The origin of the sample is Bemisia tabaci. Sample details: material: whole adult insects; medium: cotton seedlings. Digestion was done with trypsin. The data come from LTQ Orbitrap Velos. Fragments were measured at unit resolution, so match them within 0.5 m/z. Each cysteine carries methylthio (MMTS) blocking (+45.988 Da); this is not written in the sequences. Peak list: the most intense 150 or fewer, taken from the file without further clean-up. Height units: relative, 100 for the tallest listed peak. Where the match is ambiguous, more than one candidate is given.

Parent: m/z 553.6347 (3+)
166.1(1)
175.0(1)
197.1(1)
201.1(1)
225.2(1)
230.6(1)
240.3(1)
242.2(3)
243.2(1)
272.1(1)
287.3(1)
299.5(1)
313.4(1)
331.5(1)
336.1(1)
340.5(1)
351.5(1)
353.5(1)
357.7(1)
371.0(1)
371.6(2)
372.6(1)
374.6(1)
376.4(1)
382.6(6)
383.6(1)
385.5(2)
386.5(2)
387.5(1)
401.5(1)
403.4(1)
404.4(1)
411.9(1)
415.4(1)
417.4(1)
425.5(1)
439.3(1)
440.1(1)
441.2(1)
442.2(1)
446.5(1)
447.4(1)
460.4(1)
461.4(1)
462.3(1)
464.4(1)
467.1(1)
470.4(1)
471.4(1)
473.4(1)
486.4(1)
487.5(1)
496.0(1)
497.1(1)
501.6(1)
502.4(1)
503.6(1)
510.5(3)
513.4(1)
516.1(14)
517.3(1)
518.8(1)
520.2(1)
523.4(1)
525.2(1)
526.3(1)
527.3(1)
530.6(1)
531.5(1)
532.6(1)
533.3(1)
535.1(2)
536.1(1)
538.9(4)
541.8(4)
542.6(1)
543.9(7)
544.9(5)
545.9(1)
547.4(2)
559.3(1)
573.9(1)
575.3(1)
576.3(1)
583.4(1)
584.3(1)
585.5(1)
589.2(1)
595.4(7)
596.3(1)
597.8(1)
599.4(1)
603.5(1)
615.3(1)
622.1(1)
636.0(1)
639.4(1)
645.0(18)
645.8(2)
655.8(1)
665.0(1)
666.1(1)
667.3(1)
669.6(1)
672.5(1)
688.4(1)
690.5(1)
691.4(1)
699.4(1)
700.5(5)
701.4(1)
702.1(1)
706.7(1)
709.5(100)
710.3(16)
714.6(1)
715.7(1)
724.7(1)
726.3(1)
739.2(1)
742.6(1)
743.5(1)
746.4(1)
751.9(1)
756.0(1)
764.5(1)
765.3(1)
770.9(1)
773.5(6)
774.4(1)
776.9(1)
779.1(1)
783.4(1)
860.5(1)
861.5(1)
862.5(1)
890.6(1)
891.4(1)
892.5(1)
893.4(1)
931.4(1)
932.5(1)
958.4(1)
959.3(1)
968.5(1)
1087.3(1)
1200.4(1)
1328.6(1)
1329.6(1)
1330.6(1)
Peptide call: LKEVLMQLEDERR, 99%
Mods: none
Chemical formula: C70H123N21O23S
Theoretical neutral mass: 1657.8821 Da
Source protein: Myosin heavy chain, non-muscle (BEMITA_LOCUS4363, A0A9P0CAJ2)
Protein's organism: Bemisia tabaci
Observed mass: 1657.882 Da
Residues the ladder does not order: M6-R13
Explained peaks: 709.5 -> y11++, 645.0 -> y10++, 516.1 -> y12+++, 595.4 -> y9++, 773.5 -> y12++, 700.5 -> y11-H2O++, 538.9 -> y8++, 242.2 -> b2